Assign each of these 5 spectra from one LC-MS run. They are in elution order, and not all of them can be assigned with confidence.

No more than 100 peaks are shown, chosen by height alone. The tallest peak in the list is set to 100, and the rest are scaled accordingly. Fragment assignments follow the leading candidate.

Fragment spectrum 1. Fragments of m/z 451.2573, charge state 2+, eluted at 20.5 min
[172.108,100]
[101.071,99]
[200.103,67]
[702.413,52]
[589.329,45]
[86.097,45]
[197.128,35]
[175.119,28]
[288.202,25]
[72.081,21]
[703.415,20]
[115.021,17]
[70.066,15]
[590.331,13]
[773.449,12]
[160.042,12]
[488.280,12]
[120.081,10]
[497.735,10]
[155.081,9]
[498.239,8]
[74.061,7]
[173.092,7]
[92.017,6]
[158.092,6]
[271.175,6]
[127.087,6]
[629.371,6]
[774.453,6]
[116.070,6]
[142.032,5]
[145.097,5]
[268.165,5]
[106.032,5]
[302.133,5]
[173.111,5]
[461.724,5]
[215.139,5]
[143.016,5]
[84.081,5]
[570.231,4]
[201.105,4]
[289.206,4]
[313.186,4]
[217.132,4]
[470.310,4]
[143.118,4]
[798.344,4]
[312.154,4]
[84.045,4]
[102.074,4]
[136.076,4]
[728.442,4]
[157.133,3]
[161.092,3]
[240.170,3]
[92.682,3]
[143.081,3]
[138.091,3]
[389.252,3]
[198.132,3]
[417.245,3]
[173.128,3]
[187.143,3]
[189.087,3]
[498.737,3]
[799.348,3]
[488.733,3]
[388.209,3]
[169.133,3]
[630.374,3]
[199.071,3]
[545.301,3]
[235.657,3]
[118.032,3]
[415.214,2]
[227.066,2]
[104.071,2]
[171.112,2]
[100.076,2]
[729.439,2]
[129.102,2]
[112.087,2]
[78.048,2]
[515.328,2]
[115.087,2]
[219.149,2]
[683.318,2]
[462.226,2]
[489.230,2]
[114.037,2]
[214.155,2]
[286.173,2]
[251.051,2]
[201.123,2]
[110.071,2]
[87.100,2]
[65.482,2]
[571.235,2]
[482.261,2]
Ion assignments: imm(T) at 74.061, imm(E-H2O) at 84.045, imm(L/I) at 86.097, imm(L/I)+i at 87.100, a1 at 101.071, a1+i at 102.074, imm(R-NH3) at 112.087, int TA-CO at 145.097, int TA-H2O at 155.081, y1-NH3 at 158.092, a2 at 172.108, int TA at 173.092, a2+i at 173.111, y1 at 175.119, int IT-CO at 187.143, int IT-H2O at 197.128, int IT-H2O+i at 198.132, b2 at 200.103, b2+i at 201.105, int IT at 215.139, int AIT-H2O at 268.165, y2-NH3 at 271.175, int AIT at 286.173, y2 at 288.202, y2+i at 289.206, int TAE at 302.133, b3 at 313.186, y3 at 417.245, y4 at 488.280, y5 at 589.329, y5+i at 590.331, y6 at 702.413, y6+i at 703.415, y7 at 773.449, y7+i at 774.453
Peptide matches:
- [+57.0215]-AAITAEIR, likely, 80%
Neutral mass: 900.500 Da

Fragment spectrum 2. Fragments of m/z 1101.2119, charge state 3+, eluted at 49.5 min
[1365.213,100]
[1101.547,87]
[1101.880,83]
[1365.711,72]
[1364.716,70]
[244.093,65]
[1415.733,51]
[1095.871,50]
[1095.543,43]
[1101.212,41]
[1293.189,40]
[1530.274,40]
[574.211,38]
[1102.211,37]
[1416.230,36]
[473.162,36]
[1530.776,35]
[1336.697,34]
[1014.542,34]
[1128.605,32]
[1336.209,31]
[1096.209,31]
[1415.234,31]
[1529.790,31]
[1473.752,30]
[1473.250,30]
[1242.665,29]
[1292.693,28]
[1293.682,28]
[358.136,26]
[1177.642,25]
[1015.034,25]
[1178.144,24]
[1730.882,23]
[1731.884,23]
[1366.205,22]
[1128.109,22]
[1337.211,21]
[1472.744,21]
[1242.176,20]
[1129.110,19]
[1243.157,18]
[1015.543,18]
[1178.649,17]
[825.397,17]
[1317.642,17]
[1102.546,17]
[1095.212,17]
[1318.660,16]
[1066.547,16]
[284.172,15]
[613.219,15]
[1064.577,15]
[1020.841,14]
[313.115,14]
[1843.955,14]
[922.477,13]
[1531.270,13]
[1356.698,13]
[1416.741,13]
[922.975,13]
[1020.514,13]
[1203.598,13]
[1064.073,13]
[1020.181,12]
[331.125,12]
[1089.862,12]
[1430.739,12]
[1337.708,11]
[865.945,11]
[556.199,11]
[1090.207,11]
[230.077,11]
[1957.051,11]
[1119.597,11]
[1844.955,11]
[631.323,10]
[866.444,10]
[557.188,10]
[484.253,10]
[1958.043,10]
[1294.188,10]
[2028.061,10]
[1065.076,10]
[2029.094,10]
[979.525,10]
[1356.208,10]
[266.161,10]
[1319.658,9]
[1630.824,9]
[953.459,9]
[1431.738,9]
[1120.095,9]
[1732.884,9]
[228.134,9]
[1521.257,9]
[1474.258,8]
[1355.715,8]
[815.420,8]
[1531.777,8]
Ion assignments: int VQ at 228.134, int ND at 230.077, b2 at 244.093, y2-H2O at 266.161, y2 at 284.172, int NDT-H2O at 313.115, int NDT at 331.125, b3 at 358.136, b4 at 473.162, y4 at 484.253, b5-H2O at 556.199, b5-NH3 at 557.188, b5 at 574.211, b6-H2O at 613.219, y5 at 631.323, y14²⁺ at 815.420, y7 at 825.397, y15²⁺ at 865.945, y15²⁺+i at 866.444, y16²⁺ at 922.477, y16²⁺+i at 922.975, y8 at 953.459, y18²⁺ at 1014.542, y28³⁺ at 1020.181, y28³⁺+i at 1020.514, y28³⁺+2i at 1020.841, y19²⁺ at 1064.073, y19²⁺+i at 1064.577, y19²⁺+2i at 1065.076, y9 at 1066.547, precursor-H2O³⁺ at 1095.212, precursor-NH3³⁺ at 1095.543, precursor-NH3³⁺+i at 1095.871, precursor-NH3³⁺+2i at 1096.209, precursor³⁺ at 1101.212, precursor³⁺+i at 1101.547, precursor³⁺+2i at 1101.880, precursor³⁺+3i at 1102.211, y20-NH3²⁺ at 1119.597, y20-NH3²⁺+i at 1120.095, y20²⁺ at 1128.109, y20²⁺+i at 1128.605, y20²⁺+2i at 1129.110, y21²⁺ at 1177.642, y21²⁺+i at 1178.144, y21²⁺+2i at 1178.649, y10 at 1203.598, y22²⁺ at 1242.176, y23²⁺ at 1292.693, y23²⁺+i at 1293.189, y23²⁺+2i at 1293.682, y23²⁺+3i at 1294.188, y11 at 1317.642, y24²⁺ at 1336.209, y25-H2O²⁺ at 1355.715, y25-H2O²⁺+i at 1356.208, y25-H2O²⁺+2i at 1356.698, y25²⁺ at 1364.716, y25²⁺+i at 1365.213, y25²⁺+2i at 1365.711, y25²⁺+3i at 1366.205, y26²⁺ at 1415.234, y26²⁺+i at 1415.733, y26²⁺+2i at 1416.230, y26²⁺+3i at 1416.741, y12 at 1430.739, y12+i at 1431.738, y27²⁺ at 1472.744, y27²⁺+i at 1473.250, y27²⁺+2i at 1473.752, y27²⁺+3i at 1474.258, y28-NH3²⁺ at 1521.257, y28²⁺ at 1529.790, y15 at 1730.882, y15+i at 1731.884, y15+2i at 1732.884, y16 at 1843.955, y16+i at 1844.955, y17 at 1957.051, y17+i at 1958.043, y18 at 2028.061
Peptide matches:
- [+57.0215]-DANDTGSTEVQVALLTAQINHLQGHFAEHK, likely, 65%
- D[+57.0215]ANDTGSTEVQVALLTAQINHLQGHFAEHK, unlikely, 10%
Too few site-determining ions to place the modification firmly.
Neutral mass: 3300.614 Da

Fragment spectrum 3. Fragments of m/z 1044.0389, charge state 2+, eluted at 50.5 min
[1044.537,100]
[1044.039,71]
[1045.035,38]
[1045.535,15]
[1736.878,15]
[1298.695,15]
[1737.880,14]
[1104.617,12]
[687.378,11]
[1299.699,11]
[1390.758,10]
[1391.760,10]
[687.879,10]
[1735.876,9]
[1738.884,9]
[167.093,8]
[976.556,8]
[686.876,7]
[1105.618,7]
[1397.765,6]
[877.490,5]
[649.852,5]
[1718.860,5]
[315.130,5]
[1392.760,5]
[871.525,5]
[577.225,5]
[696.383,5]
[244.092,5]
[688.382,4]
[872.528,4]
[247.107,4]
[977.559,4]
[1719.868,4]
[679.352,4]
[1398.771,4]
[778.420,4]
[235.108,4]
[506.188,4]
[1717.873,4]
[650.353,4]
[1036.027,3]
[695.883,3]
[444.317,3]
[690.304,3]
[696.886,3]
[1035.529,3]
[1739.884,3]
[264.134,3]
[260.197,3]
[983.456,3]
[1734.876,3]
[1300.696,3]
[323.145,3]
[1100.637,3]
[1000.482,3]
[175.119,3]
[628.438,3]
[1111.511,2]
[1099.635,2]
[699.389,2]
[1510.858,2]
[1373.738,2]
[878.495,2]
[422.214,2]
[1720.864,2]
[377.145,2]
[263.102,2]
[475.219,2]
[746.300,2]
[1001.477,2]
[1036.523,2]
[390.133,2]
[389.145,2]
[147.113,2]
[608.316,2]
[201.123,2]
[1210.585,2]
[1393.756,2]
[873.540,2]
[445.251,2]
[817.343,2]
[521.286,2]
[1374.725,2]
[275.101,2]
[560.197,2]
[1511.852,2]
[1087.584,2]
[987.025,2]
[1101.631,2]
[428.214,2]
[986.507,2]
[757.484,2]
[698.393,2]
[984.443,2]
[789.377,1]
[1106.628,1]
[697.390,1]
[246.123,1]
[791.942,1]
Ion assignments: y1 at 175.119, a2 at 235.108, b2 at 263.102, int NEA at 315.130, b3 at 377.145, int VH[+57.0215]Q at 422.214, int NEAL at 428.214, y5 at 445.251, b4 at 506.188, int VH[+57.0215]QV at 521.286, b5-NH3 at 560.197, b5 at 577.225, y6 at 608.316, y12²⁺ at 649.852, y12²⁺+i at 650.353, y7 at 679.352, b6 at 690.304, y13²⁺ at 699.389, y8 at 778.420, b7 at 789.377, y9 at 877.490, y9+i at 878.495, y10 at 976.556, y10+i at 977.559, b8 at 983.456, precursor-NH3²⁺ at 1035.529, precursor-NH3²⁺+i at 1036.027, precursor-NH3²⁺+2i at 1036.523, precursor²⁺ at 1044.039, precursor²⁺+i at 1044.537, precursor²⁺+2i at 1045.035, precursor²⁺+3i at 1045.535, y11-NH3 at 1087.584, y11 at 1104.617, y11+i at 1105.618, y11+2i at 1106.628, b9 at 1111.511, b10 at 1210.585, y12 at 1298.695, y12+i at 1299.699, y12+2i at 1300.696, y13 at 1397.765, y13+i at 1398.771, y14 at 1510.858, y14+i at 1511.852
Peptide matches:
- DFNEALVH[+57.0215]QVVVAYAAGAR, probable, 90%
Matched intensity: 63% | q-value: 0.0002 | Neutral mass: 2086.063 Da

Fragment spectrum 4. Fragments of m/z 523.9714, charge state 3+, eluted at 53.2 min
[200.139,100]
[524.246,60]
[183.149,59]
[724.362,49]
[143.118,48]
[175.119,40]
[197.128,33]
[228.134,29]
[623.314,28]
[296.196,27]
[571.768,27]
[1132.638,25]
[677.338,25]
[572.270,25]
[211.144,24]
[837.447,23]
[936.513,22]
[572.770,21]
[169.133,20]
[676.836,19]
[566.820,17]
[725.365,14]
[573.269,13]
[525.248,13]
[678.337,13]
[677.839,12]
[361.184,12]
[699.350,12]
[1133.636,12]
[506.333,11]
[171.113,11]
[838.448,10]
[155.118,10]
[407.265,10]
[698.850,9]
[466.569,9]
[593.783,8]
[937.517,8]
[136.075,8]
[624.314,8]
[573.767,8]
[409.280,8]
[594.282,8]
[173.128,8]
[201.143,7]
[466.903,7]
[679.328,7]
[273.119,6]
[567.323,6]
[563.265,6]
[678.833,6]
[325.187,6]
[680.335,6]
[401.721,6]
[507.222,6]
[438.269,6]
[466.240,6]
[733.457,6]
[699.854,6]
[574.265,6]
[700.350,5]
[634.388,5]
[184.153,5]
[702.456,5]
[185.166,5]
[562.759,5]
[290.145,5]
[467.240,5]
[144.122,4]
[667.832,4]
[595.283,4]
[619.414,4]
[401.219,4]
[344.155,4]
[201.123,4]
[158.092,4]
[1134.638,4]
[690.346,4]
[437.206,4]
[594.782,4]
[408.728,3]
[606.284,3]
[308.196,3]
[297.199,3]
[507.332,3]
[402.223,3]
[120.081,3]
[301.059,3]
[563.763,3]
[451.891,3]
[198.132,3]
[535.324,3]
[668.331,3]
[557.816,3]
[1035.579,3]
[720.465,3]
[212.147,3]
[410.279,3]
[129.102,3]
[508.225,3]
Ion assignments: imm(Y) at 136.075, y1-NH3 at 158.092, int PV-CO at 169.133, int TV-CO at 173.128, y1 at 175.119, int LP-CO at 183.149, int LP-CO+i at 184.153, int PV at 197.128, int PV+i at 198.132, a2 at 200.139, int TV at 201.123, a2+i at 201.143, int LP at 211.144, int LP+i at 212.147, b2 at 228.134, y2-NH3 at 273.119, y2 at 290.145, int PVV at 296.196, int PVV+i at 297.199, int PIP at 308.196, b3 at 325.187, y3-NH3 at 344.155, y3 at 361.184, int PIPV at 407.265, int IPVV at 409.280, a4 at 410.279, b4 at 438.269, int PIPVV at 506.333, y4-NH3 at 507.222, a5 at 507.332, y4-NH3+i at 508.225, b5 at 535.324, y10-H2O²⁺ at 557.816, y10²⁺ at 566.820, y10²⁺+i at 567.323, y5-NH3 at 606.284, int PIPVVI at 619.414, y5 at 623.314, y5+i at 624.314, b6 at 634.388, y6 at 724.362, y6+i at 725.365, b7 at 733.457, y7 at 837.447, y7+i at 838.448, y8 at 936.513, y8+i at 937.517, y9 at 1035.579, y10 at 1132.638, y10+i at 1133.636, y10+2i at 1134.638
Peptide matches:
- [+57.0215]-GLPIPVVITVYADR, likely, 70%
Neutral mass: 1568.892 Da

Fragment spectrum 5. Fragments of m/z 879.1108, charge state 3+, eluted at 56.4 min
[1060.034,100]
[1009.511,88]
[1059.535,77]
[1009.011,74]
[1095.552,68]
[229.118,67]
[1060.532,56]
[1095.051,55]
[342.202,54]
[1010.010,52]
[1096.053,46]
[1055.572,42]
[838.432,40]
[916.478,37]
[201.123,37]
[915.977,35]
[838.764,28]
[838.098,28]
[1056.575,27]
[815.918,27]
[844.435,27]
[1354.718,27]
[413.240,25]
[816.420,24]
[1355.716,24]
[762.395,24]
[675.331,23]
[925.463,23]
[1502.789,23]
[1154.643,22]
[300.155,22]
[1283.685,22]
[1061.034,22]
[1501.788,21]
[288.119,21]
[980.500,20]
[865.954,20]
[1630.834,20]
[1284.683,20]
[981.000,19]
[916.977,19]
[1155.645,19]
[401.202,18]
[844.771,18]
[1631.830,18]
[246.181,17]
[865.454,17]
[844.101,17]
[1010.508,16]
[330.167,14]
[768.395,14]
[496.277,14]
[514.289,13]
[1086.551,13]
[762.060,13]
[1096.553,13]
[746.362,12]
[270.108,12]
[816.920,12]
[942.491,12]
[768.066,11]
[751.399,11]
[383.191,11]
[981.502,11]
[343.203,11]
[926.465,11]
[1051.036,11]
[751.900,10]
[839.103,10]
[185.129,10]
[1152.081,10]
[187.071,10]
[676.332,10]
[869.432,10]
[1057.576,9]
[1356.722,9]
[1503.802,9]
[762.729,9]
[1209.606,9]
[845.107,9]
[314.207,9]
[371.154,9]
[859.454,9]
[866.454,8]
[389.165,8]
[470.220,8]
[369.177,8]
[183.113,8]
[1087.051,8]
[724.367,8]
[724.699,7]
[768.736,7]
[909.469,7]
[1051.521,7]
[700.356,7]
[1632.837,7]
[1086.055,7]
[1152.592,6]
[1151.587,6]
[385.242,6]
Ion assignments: none
Peptide matches: none found
Neutral mass: 2634.311 Da

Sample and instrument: The sample: method: data-dependent acquisition. The enzyme used for digestion was trypsin. The experiment used HCD for fragmentation.